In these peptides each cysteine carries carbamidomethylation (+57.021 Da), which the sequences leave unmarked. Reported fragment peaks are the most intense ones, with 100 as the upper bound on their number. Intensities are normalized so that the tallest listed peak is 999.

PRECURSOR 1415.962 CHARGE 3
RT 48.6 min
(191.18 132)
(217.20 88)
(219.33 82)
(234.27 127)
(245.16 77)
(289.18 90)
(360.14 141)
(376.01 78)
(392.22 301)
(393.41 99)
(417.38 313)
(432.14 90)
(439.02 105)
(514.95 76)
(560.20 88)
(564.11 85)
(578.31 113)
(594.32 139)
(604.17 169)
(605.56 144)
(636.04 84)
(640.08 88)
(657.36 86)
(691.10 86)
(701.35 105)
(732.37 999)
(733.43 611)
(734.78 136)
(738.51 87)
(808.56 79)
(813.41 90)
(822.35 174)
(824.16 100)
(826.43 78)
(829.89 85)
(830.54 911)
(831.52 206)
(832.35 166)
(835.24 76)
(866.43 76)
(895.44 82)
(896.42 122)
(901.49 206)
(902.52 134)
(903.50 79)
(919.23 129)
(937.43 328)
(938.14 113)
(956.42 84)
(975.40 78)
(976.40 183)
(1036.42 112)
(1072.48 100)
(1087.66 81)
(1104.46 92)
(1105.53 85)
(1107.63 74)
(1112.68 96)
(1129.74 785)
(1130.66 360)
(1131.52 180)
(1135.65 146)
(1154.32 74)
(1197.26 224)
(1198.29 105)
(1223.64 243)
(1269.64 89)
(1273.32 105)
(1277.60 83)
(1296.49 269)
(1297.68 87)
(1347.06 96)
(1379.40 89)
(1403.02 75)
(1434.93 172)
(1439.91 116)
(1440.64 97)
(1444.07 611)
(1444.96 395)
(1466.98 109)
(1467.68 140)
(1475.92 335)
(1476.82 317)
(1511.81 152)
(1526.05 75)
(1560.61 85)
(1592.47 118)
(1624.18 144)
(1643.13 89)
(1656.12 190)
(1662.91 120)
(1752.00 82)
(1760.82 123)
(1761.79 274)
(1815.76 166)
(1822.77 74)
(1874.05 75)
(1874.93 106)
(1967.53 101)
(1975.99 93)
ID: AFDEDEDDPYVPM(ox)RPGVATPLVSSSDYM(ox)PMAPQNVSASK
Estimated probability: 0.90
Modified residues: oxidation on M13 and oxidation on M28
Molecular formula: C182H277N45O66S3
Calculated mass: 4244.8864 Da
Explained intensity: 37%
Protein: Insulin receptor substrate 4 (IRS4, O14654)
Organism: Homo sapiens
Observed mass: 4244.864 Da
Order not fixed by the main ion series: A1-F2, D3-D5, E6-D7, P9-Y10, P12-V17, A18-V22, Y27-M28, P29-M30, P32-Q33, N34-V35, S36-A37, S38-K39
Assignments:
| m/z | ion |
|---|---|
| 830.54 | y8+ |
| 1129.74 | y11+ |
| 1130.66 | y11+ isotope |
| 1475.92 | y28++ |
| 937.43 | b8+ |
| 392.22 | y4+ |
| 1296.49 | b11+ |
| 1197.26 | b10+ |
| 901.49 | y9+ |
| 831.52 | y8+ isotope |
| 822.35 | b7+ |
| 1815.76 | y17+ |
| 605.56 | y6+ |
| 902.52 | y9+ isotope |
| 191.18 | a2+ |
| 919.23 | b8-H2O+ |
| 234.27 | y2+ |
| 1439.91 | y13+ |
| 578.31 | b5+ |
| 1198.29 | b10+ isotope |
| 393.41 | y4+ isotope |
| 1347.06 | b25++ |
| 813.41 | y8-NH3+ |
| 560.20 | b5-H2O+ |
| 217.20 | y2-NH3+ |
| 1297.68 | b11+ isotope |
| 219.33 | b2+ |
| 975.40 | b17++ |
| 1822.77 | a16+ |

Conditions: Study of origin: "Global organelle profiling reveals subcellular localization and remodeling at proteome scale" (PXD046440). Species listed for the study: Homo sapiens and Human coronavirus OC43. Sample details: strain: HEK293; material: cells. The protein sample was treated with trypsin for digestion. Run on Orbitrap Fusion Lumos, fragmented with HCD. Fragment m/z values are accurate only to about 0.5.